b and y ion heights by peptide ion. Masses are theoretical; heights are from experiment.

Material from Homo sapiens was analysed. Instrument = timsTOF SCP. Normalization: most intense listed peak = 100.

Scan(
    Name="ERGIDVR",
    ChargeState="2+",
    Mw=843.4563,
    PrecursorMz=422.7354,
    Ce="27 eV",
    mass=[571.28,274.19,389.21,670.35,456.26,502.30,343.17,715.42],
    int=[100,62,16,13,10,9,9,8],
    annotation=["b5","y2","y3","b6","b4","y4","b3","y6"]
)

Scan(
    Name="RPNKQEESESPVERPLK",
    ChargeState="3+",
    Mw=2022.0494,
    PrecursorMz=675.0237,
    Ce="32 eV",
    mass=[593.28,419.76,463.28,549.76,624.36,357.25,882.44,485.24,571.31,833.91,1185.55,838.51,969.47,642.39,925.55,882.44,741.46,753.40,691.34],
    int=[100,89,89,69,60,58,58,55,50,49,41,40,40,38,36,35,27,22,6],
    annotation=["b10^2","y7^2","y8^2","b9^2","b5","y3","b15^2","b8^2","y10^2","b14^2","b10","y7","b8","y5","y8","b7","y6","b6","b12^2"]
)

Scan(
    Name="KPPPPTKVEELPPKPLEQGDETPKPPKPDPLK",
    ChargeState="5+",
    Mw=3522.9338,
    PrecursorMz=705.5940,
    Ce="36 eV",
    mass=[609.37,446.27,357.25,373.73,891.53,993.53,323.21,1216.69,552.31,794.48],
    int=[100,83,69,54,52,51,49,40,22,17],
    annotation=["y11^2","y8^2","y3","b7^2","y8","y18^2","b3","b11","b10^2","y7"]
)

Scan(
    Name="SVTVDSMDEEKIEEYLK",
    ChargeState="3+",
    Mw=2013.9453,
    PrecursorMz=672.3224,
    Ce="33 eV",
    mass=[648.32,713.84,681.35,757.36,914.93,1513.71,864.41,794.43,814.87,964.39,1051.57,922.52,1295.64],
    int=[100,70,70,67,62,59,53,51,49,45,43,33,6],
    annotation=["y10^2","y11^2","y5","y12^2","y15^2","y12","y14^2","y6","y13^2","b9","y8","y7","y10"]
)

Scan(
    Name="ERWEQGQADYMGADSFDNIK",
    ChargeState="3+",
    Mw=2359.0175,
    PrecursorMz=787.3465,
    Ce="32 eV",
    mass=[723.37,632.27,729.33,457.71,550.74,630.78,636.34,472.23,493.23,1107.46,761.82,697.79,489.27,549.25,838.39,816.35,1097.49,483.73,966.45,914.41,909.43,985.45,601.27,1263.54,1260.56],
    int=[100,99,99,90,89,86,80,79,79,79,77,71,71,64,63,58,45,44,42,38,36,35,31,25,24],
    annotation=["y6","b10^2","b5","b7^2","b9^2","y11^2","y5","b3","b8^2","b19^2","b13^2","b11^2","y4","y10^2","y7","y15^2","y10","y9^2","y9","b7","y8","b8","b4","b10","y11"]
)

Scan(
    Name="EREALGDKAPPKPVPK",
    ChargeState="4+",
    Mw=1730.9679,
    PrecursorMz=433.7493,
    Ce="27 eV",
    mass=[485.75,534.28,486.23,771.36,450.23,440.29,244.17,646.85,415.19,665.43,333.22,343.23,599.31,582.80,762.49,381.75,899.46,568.38,695.38,286.15,833.52,970.50,656.34,1067.55],
    int=[100,92,91,71,68,64,55,54,45,41,39,38,38,37,35,33,25,24,24,20,18,17,7,4],
    annotation=["b9^2","b10^2","b4","b7","b8^2","y4","y2","b12^2","b3","y6","y6^2","y3","b5","b11^2","y7","y7^2","b8","y5","b13^2","b2","y8","b9","b6","b10"]
)

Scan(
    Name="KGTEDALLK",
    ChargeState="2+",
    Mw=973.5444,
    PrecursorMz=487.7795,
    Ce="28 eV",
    mass=[715.36,444.32,846.46,602.28,688.39,789.44,559.34,260.20,531.24,373.28,828.45],
    int=[100,92,73,63,61,58,49,48,44,41,41],
    annotation=["b7","y4","y8","b6","y6","y7","y5","y2","b5","y3","b8"]
)

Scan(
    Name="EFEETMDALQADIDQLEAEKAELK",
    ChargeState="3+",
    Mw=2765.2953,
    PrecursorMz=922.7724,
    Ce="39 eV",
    mass=[1066.03,1181.08,850.94,1000.51,1245.60,406.16,1116.56,953.36,751.39,917.49,788.45,943.00,535.20,882.32,1194.50,636.25,1189.54,907.48,394.73],
    int=[100,78,75,65,65,64,64,63,61,54,43,41,38,36,28,26,22,19,5],
    annotation=["y19^2","y21^2","y15^2","y18^2","y22^2","b3","y20^2","b8","y13^2","y8","y7","y17^2","b4","b7","b10","b5","b21^2","y16^2","y7^2"]
)